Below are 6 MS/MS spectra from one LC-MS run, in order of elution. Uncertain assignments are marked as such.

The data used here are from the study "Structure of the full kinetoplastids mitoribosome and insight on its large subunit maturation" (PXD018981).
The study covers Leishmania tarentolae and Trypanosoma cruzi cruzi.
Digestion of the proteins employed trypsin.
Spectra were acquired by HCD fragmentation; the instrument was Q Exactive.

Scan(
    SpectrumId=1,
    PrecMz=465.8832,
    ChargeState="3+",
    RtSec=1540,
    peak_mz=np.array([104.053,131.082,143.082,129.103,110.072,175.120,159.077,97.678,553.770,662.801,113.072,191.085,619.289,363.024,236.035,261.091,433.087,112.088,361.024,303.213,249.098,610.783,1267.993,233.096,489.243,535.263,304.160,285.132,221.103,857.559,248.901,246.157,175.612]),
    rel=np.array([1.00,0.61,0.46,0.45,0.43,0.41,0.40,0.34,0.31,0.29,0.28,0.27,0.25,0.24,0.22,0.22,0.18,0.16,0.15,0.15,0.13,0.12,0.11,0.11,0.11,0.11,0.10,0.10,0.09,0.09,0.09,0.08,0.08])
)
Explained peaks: 175.120 [y1]; 304.160 [y2]; 489.243 [y7^2]; 553.770 [y8^2]; 619.289 [y9^2]; 662.801 [y10^2]; 159.077 [b2]; 610.783 [y9-NH3^2]; 131.082 [a2]; 233.096 [ME-CO internal]; 261.091 [ME internal]; 104.053 [Imm-M]; 112.088 [Imm-R-NH3]
Call: ASMEMEKERER 0.95
Chemical formula: C54H94N18O21S2; Organism: Leishmania tarentolae

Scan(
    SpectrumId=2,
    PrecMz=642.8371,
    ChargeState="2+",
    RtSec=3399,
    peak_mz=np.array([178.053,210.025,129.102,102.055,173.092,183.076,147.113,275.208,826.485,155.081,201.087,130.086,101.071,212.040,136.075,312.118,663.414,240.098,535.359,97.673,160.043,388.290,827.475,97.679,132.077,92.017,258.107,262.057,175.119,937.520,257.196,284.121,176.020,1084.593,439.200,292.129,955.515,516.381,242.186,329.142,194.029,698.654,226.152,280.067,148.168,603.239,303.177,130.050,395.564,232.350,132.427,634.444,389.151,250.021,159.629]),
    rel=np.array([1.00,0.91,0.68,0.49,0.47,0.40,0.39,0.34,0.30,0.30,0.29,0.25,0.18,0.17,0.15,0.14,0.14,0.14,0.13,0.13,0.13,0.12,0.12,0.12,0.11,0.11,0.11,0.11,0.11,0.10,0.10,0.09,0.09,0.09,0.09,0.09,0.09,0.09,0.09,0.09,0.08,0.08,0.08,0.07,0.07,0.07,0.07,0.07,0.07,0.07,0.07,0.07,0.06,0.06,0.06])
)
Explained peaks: 147.113 [y1]; 275.208 [y2]; 388.290 [y3]; 535.359 [y4]; 663.414 [y5]; 826.485 [y6]; 201.087 [b2]; 129.102 [y1-H2O]; 130.086 [y1-NH3]; 257.196 [y2-H2O]; 937.520 [y7-NH3]; 183.076 [b2-H2O]; 312.118 [b3-H2O]; 603.239 [b5-H2O]; 102.055 [a1]; 173.092 [a2]; 439.200 [YQF internal]; 101.071 [Imm-Q]; 136.075 [Imm-Y]
Call: EAEQYQFIKK selected as M+1 0.90
Chemical formula: C59H90N14O18

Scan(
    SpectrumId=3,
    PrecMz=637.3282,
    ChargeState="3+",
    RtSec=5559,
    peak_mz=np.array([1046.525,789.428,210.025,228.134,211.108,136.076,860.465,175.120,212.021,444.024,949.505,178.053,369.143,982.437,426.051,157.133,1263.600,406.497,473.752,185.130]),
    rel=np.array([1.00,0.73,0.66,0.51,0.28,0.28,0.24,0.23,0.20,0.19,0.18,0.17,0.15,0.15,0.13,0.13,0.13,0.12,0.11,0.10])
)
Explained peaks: nothing assigned
Call: no reliable match

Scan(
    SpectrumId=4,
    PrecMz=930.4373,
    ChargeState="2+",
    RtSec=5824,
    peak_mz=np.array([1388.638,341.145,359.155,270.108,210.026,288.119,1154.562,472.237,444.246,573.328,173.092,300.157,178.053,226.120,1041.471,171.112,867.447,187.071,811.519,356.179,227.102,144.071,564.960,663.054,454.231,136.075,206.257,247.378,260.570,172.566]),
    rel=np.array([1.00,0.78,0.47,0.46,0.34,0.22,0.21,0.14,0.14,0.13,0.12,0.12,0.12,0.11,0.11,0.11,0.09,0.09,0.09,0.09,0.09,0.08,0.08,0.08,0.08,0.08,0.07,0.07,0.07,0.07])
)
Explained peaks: 573.328 [y5]; 1388.638 [y13]; 187.071 [b2]; 288.119 [b3]; 359.155 [b4]; 472.237 [b5]; 270.108 [b3-H2O]; 341.145 [b4-H2O]; 454.231 [b5-H2O]; 444.246 [a5]; 173.092 [AT internal]; 227.102 [PE internal]
Call: DATALPEAAAEC(+57.02)SPKISE 0.90
Chemical formula: C77H126N20O31S; Organism: Leishmania tarentolae

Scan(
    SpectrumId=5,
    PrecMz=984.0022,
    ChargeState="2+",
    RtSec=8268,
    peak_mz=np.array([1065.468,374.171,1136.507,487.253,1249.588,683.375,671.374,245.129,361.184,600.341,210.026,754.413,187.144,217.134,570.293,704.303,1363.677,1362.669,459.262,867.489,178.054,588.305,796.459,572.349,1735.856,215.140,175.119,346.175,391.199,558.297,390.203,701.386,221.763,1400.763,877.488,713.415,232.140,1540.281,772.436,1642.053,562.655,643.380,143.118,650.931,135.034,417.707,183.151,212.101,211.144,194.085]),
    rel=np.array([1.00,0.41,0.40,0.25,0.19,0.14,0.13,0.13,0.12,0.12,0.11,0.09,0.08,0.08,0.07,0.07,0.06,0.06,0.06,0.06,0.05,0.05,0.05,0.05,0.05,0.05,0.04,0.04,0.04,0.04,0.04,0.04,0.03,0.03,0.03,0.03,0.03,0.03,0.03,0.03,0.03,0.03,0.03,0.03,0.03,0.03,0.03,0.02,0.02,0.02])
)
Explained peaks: nothing assigned
Call: none found

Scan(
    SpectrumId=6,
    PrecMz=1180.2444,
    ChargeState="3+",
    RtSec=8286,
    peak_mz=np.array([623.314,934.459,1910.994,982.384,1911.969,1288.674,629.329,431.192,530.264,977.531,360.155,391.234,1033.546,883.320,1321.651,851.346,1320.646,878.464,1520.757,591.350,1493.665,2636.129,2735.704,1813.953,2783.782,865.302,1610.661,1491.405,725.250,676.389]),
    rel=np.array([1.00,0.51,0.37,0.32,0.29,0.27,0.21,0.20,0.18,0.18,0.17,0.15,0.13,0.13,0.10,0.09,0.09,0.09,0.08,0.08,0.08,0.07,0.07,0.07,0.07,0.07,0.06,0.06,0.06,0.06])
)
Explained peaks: nothing assigned
Call: none found